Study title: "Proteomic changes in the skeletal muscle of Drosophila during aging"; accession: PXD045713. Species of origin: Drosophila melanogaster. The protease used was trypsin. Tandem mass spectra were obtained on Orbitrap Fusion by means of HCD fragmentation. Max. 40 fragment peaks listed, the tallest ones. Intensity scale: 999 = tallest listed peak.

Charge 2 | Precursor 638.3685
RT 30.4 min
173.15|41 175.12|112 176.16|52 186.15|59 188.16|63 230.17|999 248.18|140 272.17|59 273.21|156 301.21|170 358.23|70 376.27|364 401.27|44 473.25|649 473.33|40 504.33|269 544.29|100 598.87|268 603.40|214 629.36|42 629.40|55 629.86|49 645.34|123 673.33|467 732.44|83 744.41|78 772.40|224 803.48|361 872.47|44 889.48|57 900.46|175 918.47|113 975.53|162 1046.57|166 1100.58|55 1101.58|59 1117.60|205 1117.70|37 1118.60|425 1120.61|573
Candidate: (tmt)-AGDAEVQK(tmt)
Probability: 0.99
Molecular formula: C49[13C]8H96N12[15N]2O18
Calculated mass: 1274.7236 Da
Precursor mass error: -0.9 ppm
Taxon: Drosophila melanogaster
Observed mass: 1274.722 Da
Marked peaks:
mz,ion
230.17,whole tag
473.25,b(3)
673.33,b(5)
376.27,y(1)
803.48,y(5)
504.33,y(2)
772.40,b(6)
603.40,y(3)
900.46,b(7)
301.21,b(1)
975.53,y(7)
273.21,a(1)
645.34,a(5)
544.29,b(4)
732.44,y(4)
744.41,a(6)
358.23,b(2)
629.86,prec-NH3^2
872.47,a(7)
629.36,prec-H2O^2